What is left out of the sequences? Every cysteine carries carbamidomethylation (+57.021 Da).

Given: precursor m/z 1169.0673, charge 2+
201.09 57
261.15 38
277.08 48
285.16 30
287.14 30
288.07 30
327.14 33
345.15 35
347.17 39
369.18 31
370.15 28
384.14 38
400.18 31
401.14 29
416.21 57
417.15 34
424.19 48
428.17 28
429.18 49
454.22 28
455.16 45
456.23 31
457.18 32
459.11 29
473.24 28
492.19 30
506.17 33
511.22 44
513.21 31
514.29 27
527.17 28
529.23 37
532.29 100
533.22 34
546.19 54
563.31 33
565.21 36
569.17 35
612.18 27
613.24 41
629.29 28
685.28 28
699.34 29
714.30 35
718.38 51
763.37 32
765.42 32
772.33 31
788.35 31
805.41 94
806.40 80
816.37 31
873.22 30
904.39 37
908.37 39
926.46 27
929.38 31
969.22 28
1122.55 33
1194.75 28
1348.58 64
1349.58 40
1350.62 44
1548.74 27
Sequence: M(ox)ESQALLTVGEEEVSWGQSLK
Probability correct: 0.99
Mods: oxidation on M1 | Elemental formula: C100H161N25O37S | Theoretical neutral mass: 2336.1206 Da | Bond coverage: 10 of 20 | Protein match: peptidylprolyl isomerase (Tery_3559, Q10YN0) | Protein positions: 1-21 | Order not shown by the fragments: M1-E2, S3-Q4, T8-V9, G10-E13, G17-Q18, S19-K21
Fragment annotation: y5 532.29, y7 805.41, y12 1348.58, b5-NH3 546.19, y6 718.38, b2 277.08, y12 isotope 1349.58, y3 347.17, y8 904.39, y5 isotope 533.22, b5 563.31, b7-NH3 772.33, b4 492.19, y14 1548.74

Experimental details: In terms of species, the sample is from Trichodesmium erythraeum IMS101. Sample conditions: strain: IMS101. enzyme=trypsin. The measurements were made on Orbitrap Fusion. Low-resolution MS/MS; allow 0.5 m/z on fragment masses.